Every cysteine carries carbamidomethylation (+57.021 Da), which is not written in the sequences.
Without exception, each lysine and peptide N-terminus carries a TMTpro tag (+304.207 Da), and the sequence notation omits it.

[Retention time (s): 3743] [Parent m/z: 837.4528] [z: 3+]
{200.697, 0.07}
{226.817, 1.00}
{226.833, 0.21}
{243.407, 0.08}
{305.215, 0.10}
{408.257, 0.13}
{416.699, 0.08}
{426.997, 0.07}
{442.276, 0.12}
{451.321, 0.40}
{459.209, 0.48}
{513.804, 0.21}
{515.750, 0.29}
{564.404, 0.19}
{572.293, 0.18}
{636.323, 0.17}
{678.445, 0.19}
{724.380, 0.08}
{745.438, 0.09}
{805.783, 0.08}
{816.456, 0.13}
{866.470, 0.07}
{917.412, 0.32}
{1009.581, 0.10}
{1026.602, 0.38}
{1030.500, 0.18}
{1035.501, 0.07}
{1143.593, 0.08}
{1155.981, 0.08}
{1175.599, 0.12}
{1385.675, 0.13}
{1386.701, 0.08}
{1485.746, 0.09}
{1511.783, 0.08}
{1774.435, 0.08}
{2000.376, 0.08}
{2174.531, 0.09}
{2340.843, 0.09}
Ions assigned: tag ion (305.215), y4^2+ (408.257), b1 (442.276), y1 (451.321), b5^2+ (459.209), y6^2+ (513.804), b6^2+ (515.750), y2 (564.404), b7^2+ (572.293), b8^2+ (636.323), y3 (678.445), b5 (917.412), y6-NH3 (1009.581), y6 (1026.602), b6 (1030.500), b9 (1385.675)
What it could be:
#1 HNMDDILQNVPNHNIK: high, 99%
Mods: only the fixed ones
Precursor error: +0.4 ppm
Intensity explained: 55%
Bonds covered: 11 of 15
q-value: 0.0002
Measured neutral mass: 2509.337 Da
Residues whose order the peaks leave open: N2-D5, P11-N12

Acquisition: Enzyme: trypsin. Analysis was carried out on Orbitrap Fusion Lumos.